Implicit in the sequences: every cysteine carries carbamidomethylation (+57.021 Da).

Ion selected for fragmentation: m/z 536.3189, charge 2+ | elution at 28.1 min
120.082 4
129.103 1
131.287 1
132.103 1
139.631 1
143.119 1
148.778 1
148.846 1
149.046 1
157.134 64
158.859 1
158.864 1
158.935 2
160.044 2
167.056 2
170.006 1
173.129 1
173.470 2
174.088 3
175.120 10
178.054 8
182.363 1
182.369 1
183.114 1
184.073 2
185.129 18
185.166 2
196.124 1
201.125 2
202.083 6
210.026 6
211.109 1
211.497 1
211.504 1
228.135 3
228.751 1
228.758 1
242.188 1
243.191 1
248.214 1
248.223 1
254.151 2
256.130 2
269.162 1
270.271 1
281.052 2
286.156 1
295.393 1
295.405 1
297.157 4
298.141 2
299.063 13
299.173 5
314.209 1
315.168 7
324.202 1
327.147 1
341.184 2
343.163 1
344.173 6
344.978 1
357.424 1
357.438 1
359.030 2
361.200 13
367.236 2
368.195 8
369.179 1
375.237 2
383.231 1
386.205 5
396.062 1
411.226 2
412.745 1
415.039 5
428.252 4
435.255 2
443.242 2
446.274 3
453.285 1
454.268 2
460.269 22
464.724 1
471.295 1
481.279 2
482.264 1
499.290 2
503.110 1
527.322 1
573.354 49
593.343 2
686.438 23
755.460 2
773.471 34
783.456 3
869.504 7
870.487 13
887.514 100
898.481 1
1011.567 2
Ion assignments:
m/z 175.120: y1
m/z 361.200: y2
m/z 460.269: y3
m/z 573.354: y4
m/z 686.438: y5
m/z 773.471: y6
m/z 887.514: y7
m/z 185.129: b2
m/z 299.173: b3
m/z 386.205: b4
m/z 499.290: b5
m/z 344.173: y2-NH3
m/z 443.242: y3-NH3
m/z 755.460: y6-H2O
m/z 869.504: y7-H2O
m/z 870.487: y7-NH3
m/z 435.255: y7-H2O^2+
m/z 368.195: b4-H2O
m/z 369.179: b4-NH3
m/z 481.279: b5-H2O
m/z 482.264: b5-NH3
m/z 157.134: a2
m/z 471.295: a5
m/z 527.322: precursor-H2O^2+
m/z 173.129: int(SL-CO)
m/z 174.088: int(NS-CO)
m/z 183.114: int(SL-H2O)
m/z 184.073: int(NS-H2O)
m/z 201.125: int(SL)
m/z 202.083: int(NS)
m/z 228.135: int(IN)
m/z 286.156: int(VW)
m/z 297.157: int(INS-H2O)
m/z 314.209: int(SLL)
m/z 315.168: int(INS)
m/z 428.252: int(INSL)
Call: AINSLLVWR, 0.99
Mods: none; Formula: C50H82N14O12; Calculated monoisotopic mass: 1070.6237 Da; Mass error: -0.4 ppm; Matched intensity: 78%; Cleavages seen: 7 of 8; Species: Kuenenia stuttgartiensis; Measured neutral mass: 1070.623 Da; Peptide ends: one end was not made by the enzyme

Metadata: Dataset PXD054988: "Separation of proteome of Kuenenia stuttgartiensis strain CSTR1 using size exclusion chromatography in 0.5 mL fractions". organism=Candidatus Kuenenia stuttgartensis. French press lysis, SEC (Superdex 200, 100 mM ammonium bicarbonate), GAPDH internal standard, DTT/IAA, trypsin digestion, C18 desalting, nano-LC-MS/MS on Orbitrap Fusion, 60 min gradient. Digestion enzyme: trypsin. Acquisition details: instrument Orbitrap Fusion, fragmentation HCD.